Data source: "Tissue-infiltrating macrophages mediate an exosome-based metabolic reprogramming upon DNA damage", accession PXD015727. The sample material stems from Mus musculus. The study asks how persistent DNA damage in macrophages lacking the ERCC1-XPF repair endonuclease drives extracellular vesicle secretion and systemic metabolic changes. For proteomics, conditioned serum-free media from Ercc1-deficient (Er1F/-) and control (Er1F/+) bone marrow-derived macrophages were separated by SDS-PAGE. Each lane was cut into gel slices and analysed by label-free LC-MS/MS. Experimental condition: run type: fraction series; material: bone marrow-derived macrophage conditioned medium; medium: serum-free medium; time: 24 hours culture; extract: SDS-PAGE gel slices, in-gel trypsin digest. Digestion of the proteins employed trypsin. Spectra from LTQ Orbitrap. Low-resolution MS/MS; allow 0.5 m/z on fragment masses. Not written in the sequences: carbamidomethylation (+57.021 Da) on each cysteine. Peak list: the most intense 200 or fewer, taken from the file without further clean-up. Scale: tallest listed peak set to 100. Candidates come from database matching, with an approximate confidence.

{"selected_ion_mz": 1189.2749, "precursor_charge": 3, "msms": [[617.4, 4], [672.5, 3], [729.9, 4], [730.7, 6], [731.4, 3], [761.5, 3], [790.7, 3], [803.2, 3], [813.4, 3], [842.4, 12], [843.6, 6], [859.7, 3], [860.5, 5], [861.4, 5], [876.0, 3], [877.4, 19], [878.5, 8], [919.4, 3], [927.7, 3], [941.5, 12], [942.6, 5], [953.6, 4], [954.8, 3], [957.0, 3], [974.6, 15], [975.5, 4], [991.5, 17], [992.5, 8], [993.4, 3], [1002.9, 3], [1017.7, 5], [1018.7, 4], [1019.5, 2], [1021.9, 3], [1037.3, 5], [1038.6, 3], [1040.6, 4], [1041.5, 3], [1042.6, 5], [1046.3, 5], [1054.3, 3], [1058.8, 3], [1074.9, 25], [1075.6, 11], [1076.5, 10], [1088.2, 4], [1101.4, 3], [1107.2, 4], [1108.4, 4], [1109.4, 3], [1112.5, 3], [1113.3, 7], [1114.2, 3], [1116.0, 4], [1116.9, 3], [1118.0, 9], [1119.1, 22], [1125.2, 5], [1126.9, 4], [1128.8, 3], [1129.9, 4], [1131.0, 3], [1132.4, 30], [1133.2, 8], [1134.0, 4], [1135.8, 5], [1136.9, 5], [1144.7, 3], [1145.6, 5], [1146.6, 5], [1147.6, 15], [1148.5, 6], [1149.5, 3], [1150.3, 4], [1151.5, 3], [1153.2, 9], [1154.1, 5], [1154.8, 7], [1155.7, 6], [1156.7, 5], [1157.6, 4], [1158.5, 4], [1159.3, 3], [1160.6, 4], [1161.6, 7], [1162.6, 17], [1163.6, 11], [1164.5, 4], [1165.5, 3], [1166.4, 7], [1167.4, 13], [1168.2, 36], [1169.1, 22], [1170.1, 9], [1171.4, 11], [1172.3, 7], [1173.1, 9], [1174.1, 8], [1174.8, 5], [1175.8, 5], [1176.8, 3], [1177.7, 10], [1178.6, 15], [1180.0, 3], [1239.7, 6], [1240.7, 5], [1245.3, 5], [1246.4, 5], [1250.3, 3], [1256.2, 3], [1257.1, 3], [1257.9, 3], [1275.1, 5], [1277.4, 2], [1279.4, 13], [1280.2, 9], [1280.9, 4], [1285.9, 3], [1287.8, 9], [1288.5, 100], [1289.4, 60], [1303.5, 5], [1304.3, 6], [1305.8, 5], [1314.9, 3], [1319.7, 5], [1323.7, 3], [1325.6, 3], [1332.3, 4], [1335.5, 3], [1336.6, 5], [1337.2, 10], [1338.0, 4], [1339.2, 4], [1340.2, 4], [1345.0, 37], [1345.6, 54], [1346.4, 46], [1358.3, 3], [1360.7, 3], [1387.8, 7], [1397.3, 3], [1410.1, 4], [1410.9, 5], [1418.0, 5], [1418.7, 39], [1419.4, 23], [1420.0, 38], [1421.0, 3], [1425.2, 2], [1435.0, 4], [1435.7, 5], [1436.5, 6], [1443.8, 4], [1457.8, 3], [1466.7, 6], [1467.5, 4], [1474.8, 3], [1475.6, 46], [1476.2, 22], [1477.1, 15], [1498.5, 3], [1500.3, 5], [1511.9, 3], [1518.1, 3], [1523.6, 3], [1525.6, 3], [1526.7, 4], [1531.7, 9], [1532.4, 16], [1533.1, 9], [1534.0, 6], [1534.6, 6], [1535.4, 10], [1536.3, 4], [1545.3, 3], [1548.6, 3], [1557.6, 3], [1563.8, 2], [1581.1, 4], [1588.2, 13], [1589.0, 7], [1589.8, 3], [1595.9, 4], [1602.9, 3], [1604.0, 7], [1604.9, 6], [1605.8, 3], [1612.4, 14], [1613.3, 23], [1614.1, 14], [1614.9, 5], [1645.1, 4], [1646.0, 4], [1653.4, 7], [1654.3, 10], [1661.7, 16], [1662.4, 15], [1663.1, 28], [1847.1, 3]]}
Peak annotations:
1074.9 y_19^2+
1132.4 y_20^2+ +D
1288.5 y_23^2+ +PTN
1345.6 y_24^2+ +N
1531.7 y_27^2+ +LLM[Oxidation]
1613.3 y_28^2+ +Y
617.4 b_5
877.4 b_7 +LM[Oxidation]
991.5 b_8 +N
1612.4 b_28^2+
1661.7 b_29^2+ +V
974.6 b_8-NH3
1418.7 b_12 or y_25^2+
1475.6 y_26^2+ or b_13
878.5 b_7 iso1
975.5 b_8-NH3 iso1
992.5 b_8 iso1
Best hit: LVQYLLM[Oxidation]NPTNDGGQWDM[Oxidation]LVNIVEKYGVVPK 99%
PTMs: oxidation on M7 and oxidation on M18 | Explained intensity: 26% | Bond coverage: 9 of 30 | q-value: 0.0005 | Protein match: Bleomycin hydrolase (Blmh, Q8R016)